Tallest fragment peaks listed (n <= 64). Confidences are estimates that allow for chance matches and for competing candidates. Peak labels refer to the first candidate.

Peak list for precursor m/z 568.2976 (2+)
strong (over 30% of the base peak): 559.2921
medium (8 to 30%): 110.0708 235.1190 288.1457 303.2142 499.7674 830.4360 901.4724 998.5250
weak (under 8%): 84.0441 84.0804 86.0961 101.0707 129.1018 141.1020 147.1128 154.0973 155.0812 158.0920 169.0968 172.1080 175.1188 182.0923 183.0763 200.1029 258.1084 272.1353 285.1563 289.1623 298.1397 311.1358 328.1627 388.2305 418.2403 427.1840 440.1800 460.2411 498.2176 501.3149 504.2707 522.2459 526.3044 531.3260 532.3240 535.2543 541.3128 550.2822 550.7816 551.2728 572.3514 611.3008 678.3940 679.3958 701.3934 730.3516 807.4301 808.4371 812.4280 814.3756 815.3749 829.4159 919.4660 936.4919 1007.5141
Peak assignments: 175.1188 y1 +R; 289.1623 y3 +GG; 388.2305 y4 +V; 501.3149 y5 +L; 572.3514 y6 +A; 701.3934 y7 +E; 830.4360 y8 +E; 901.4724 y9 +A; 998.5250 y10 +P; 499.7674 y10++; 235.1190 b2 +HP; 158.0920 y1-NH3; 272.1353 y3-NH3; 812.4280 y8-H2O; 288.1457 b3-H2O; 730.3516 b7-H2O; 829.4159 b8-H2O; 559.2921 parent-H2O++; 141.1020 PA-CO internal; 169.0968 PA internal; 298.1397 PAE internal; 427.1840 PAEE internal; 498.2176 PAEEA internal; 611.3008 PAEEAL internal; 84.0441 imm. E-H2O; 86.0961 imm. L/I; 110.0708 imm. H
Shortlist:
1) HPAEEALVGGR, secure
Modified residues: none
Formula: C48H78N16O16
Calculated monoisotopic mass: 1134.5782 Da
Mass error: +2.2 ppm
Bonds covered: 9 of 10
Source protein: Uncharacterized protein (KIW84_034573, A0A9D4Y346)
Position in protein: 35-45
Protein's organism: Pisum sativum
Order not shown by the fragments: none

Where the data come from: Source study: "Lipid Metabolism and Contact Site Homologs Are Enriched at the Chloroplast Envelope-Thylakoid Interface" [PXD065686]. The sample was taken from Lathyrus oleraceus. Pea chloroplasts were lysed, and membranes were separated on discontinuous then continuous sucrose gradients. Fractions were TCA-precipitated, gel-loaded and digested in-gel with trypsin. Peptides were run by nano-LC-MS/MS on a CSH C18 column with an Orbitrap Eclipse and searched with Mascot. Conditions of this sample: material: chloroplast membrane fraction; extract: sucrose gradient membrane fraction, in-gel tryptic digest. enzyme=trypsin. MS used: Orbitrap Eclipse.